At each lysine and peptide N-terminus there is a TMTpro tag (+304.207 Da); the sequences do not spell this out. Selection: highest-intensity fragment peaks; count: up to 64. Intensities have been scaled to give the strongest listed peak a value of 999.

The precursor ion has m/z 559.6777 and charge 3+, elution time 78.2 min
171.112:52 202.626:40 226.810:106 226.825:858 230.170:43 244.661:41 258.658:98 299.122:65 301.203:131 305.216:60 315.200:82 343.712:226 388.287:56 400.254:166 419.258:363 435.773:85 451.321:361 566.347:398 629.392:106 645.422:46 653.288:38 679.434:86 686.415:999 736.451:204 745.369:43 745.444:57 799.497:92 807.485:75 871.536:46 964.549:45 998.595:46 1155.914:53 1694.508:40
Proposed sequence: NPLGLAAGLDK
Assignment confidence: 99%
Modifications: only the fixed ones; Formula: C63[13C]14H131N15[15N]4O21; Bonds covered: 9 of 10; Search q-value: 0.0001; Precursor neutral mass: 1676.011 Da; Order not shown by the fragments: P2-L3
Interpreted peaks:
mz,ion
451.321,y1
566.347,y2
679.434,y3
736.451,y4
807.485,y5
419.258,b1
629.392,b3
686.415,b4
799.497,b5
998.595,b8
171.112,int(LG)
305.216,intact tag

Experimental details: The protein sample was treated with trypsin for digestion. The measurements were made on Orbitrap Fusion Lumos.